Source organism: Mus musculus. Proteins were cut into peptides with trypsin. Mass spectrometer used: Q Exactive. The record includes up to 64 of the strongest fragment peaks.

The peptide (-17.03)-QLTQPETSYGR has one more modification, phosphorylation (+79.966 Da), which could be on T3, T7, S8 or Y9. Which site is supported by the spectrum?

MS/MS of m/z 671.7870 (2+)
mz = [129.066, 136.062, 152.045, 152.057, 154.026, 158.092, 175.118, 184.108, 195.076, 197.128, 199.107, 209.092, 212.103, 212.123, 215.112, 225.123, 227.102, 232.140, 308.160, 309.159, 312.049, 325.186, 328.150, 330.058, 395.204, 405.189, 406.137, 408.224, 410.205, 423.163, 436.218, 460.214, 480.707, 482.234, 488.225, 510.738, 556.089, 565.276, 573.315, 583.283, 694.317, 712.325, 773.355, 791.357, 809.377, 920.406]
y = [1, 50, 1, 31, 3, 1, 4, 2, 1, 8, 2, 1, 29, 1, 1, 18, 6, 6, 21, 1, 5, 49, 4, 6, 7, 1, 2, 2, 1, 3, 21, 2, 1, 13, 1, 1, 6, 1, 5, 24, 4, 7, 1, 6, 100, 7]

The modified residue is T3: (-17.03)-QLT(+79.97)QPETSYGR. Fits T3, not T7: y5 at 583.283, y6 at 712.325 and y7 at 809.377. Ion(s) y4 at 482.234, y5 at 583.283 and y7 at 809.377: match for T3, no match for S8. The ions y4 at 482.234, y5 at 583.283 and y7 at 809.377 fit T3 and not Y9.

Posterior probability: 0.99
Marked peaks: 158.092: y1-17 | 175.118: y1 | 197.128: a2 | 199.107: internal PE-28 | 209.092: internal PE-18 | 215.112: y2-17 | 225.123: b2 | 227.102: internal PE | 232.140: y2 | 308.160: b3-98 | 328.150: internal PET | 395.204: y3 | 405.189: y7^2+ | 406.137: b3 | 423.163: internal LT(+79.97)Q | 436.218: b4-98 | 460.214: y8-18^2+ | 482.234: y4 | 510.738: y9-98^2+ | 565.276: y5-18 | 583.283: y5 | 694.317: y6-18 | 712.325: y6 | 809.377: y7 | 920.406: y8-17